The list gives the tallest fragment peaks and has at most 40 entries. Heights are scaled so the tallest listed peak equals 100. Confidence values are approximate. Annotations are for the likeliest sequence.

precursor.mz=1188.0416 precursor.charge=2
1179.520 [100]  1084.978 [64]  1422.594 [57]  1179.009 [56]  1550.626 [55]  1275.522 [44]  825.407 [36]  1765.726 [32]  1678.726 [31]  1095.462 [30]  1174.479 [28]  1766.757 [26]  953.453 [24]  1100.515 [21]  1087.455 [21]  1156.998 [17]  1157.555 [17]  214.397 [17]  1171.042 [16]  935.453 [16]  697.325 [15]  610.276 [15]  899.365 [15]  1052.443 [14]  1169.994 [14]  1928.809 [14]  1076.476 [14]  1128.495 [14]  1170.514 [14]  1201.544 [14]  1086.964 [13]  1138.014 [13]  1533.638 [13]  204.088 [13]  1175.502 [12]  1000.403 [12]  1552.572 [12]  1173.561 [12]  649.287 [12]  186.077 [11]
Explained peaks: b6 610.28, y6 649.29, b7 697.33, b8 825.41, y8 899.37, b9-18 935.45, b9 953.45, y9 1000.40, b20-17^2 1076.48, b20^2 1084.98, y20-17^2 1086.96, y10 1087.46, y20^2 1095.46, b10 1100.52, b21^2 1128.50, a11 1173.56, y11 1174.48, y11 isotope 1175.50, p-18^2 1179.01, p-17^2 1179.52, b11 1201.54, y12 1275.52, y13 1422.59, y14-17 1533.64, y14 1550.63, y15 1678.73, y16 1765.73, y16 isotope 1766.76, y17 1928.81
Proposed sequence: GKSSSYSKQFTSSTSYNRGDST
How sure: 0.99
Calculated mass: 2374.0673 Da
Mass error: +0.6 ppm
Intensity explained: 84%
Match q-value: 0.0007
Protein match: Fibrinogen alpha chain (FGA, P02671)
Position in protein: 574-595

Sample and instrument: The sample material stems from Homo sapiens. Sample details: material: blood serum; clinical group: healthy; extract: endogenous peptides (below 10 kDa ultrafiltrate, C18 desalted). No protease step here; the peptides were measured undigested. The data come from Q Exactive HF.